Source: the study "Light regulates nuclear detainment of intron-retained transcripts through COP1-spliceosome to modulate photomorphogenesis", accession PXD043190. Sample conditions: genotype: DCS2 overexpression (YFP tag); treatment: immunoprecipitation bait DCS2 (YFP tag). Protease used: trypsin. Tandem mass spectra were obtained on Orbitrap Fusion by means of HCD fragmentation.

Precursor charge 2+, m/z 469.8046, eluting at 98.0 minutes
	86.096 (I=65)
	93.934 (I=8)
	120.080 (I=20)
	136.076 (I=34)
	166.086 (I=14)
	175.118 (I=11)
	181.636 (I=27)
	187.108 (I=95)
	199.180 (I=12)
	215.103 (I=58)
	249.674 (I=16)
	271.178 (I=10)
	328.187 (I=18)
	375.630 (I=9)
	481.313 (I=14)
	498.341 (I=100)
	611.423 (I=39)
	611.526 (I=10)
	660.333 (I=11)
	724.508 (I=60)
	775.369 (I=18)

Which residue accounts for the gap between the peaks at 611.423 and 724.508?
The peaks are 113.085 apart, matching leucine or isoleucine (L/I) with residue mass 113.084.

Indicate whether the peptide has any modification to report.
No modifications to list.

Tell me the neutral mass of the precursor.
Multiplying (m/z − 1.00728) by 2 gives a neutral mass of 937.595 Da.

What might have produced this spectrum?
DVLLPLIR (0.95)

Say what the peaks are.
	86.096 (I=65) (immonium L/I)
	93.934 (I=8) (?)
	120.080 (I=20) (?)
	136.076 (I=34) (?)
	166.086 (I=14) (?)
	175.118 (I=11) (y1)
	181.636 (I=27) (?)
	187.108 (I=95) (a2)
	199.180 (I=12) (?)
	215.103 (I=58) (b2)
	249.674 (I=16) (y4 2+)
	271.178 (I=10) (y2-NH3)
	328.187 (I=18) (b3)
	375.630 (I=9) (?)
	481.313 (I=14) (y4-NH3)
	498.341 (I=100) (y4)
	611.423 (I=39) (y5)
	611.526 (I=10) (?)
	660.333 (I=11) (?)
	724.508 (I=60) (y6)
	775.369 (I=18) (?)

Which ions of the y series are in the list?
y1, y4, y5 and y6.

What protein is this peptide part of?
Cytochrome P450 89A2 (CYP89A2, Q42602), residues 244 to 251; the same sequence is also encoded elsewhere (other genes: 12).

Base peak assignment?
The ion observed at m/z 498.341 is y4. It represents the last 4 residues (PLIR), charge 1+.

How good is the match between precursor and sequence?
Theory gives m/z 469.8053; the error is then -1.5 ppm.